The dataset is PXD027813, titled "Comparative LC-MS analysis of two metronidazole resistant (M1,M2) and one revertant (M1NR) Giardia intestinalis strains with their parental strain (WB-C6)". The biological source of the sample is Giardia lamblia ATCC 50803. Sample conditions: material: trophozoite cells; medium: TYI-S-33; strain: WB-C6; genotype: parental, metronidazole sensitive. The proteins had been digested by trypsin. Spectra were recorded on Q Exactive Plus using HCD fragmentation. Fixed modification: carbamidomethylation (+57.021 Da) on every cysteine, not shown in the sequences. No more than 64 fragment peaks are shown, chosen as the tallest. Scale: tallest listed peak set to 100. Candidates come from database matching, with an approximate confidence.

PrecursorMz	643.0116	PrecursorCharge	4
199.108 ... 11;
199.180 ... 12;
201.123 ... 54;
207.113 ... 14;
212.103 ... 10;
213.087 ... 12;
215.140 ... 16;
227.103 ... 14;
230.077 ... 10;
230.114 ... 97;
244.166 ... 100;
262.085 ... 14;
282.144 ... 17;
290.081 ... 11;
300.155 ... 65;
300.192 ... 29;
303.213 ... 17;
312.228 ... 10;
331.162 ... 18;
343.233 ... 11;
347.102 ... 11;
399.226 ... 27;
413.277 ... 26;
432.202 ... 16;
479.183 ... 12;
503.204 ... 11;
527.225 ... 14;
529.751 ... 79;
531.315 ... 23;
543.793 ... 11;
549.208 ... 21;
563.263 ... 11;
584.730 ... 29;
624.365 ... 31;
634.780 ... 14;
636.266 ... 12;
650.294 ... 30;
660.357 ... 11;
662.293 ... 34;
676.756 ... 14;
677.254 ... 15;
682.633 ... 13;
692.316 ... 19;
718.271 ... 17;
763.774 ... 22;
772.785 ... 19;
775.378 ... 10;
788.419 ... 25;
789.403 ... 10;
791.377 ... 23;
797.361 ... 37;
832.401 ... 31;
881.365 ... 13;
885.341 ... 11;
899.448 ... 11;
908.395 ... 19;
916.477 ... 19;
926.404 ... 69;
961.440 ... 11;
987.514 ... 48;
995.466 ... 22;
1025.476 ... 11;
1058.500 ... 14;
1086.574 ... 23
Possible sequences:
#1 HCSKPCDPDADCTVEFSCQQK (fairly confident, 90%)
Mods: only the fixed ones | Mass error: +1.4 ppm | Explained intensity: 20% | Species: Giardia intestinalis | Measured neutral mass: 2568.017 Da | Residues the ladder does not order: H1-D7, P8-D9, D11-T13, C18-K21
Identified fragments:
199.108 ... 11 (n/a);
199.180 ... 12 (n/a);
201.123 ... 54 (n/a);
207.113 ... 14 (n/a);
212.103 ... 10 (n/a);
213.087 ... 12 (n/a);
215.140 ... 16 (n/a);
227.103 ... 14 (n/a);
230.077 ... 10 (n/a);
230.114 ... 97 (n/a);
244.166 ... 100 (n/a);
262.085 ... 14 (n/a);
282.144 ... 17 (n/a);
290.081 ... 11 (n/a);
300.155 ... 65 (n/a);
300.192 ... 29 (n/a);
303.213 ... 17 (n/a);
312.228 ... 10 (n/a);
331.162 ... 18 (n/a);
343.233 ... 11 (n/a);
347.102 ... 11 (n/a);
399.226 ... 27 (n/a);
413.277 ... 26 (n/a);
432.202 ... 16 (n/a);
479.183 ... 12 (n/a);
503.204 ... 11 (n/a);
527.225 ... 14 (n/a);
529.751 ... 79 (n/a);
531.315 ... 23 (n/a);
543.793 ... 11 (n/a);
549.208 ... 21 (b9^2+);
563.263 ... 11 (y4);
584.730 ... 29 (b10^2+);
624.365 ... 31 (n/a);
634.780 ... 14 (y10-18^2+);
636.266 ... 12 (n/a);
650.294 ... 30 (y5);
660.357 ... 11 (n/a);
662.293 ... 34 (n/a);
676.756 ... 14 (n/a);
677.254 ... 15 (n/a);
682.633 ... 13 (n/a);
692.316 ... 19 (n/a);
718.271 ... 17 (n/a);
763.774 ... 22 (b13-18^2+);
772.785 ... 19 (b13^2+);
775.378 ... 10 (n/a);
788.419 ... 25 (n/a);
789.403 ... 10 (n/a);
791.377 ... 23 (n/a);
797.361 ... 37 (y6);
832.401 ... 31 (n/a);
881.365 ... 13 (n/a);
885.341 ... 11 (b7);
899.448 ... 11 (n/a);
908.395 ... 19 (y7-18);
916.477 ... 19 (n/a);
926.404 ... 69 (y7);
961.440 ... 11 (n/a);
987.514 ... 48 (n/a);
995.466 ... 22 (n/a);
1025.476 ... 11 (y8);
1058.500 ... 14 (n/a);
1086.574 ... 23 (n/a)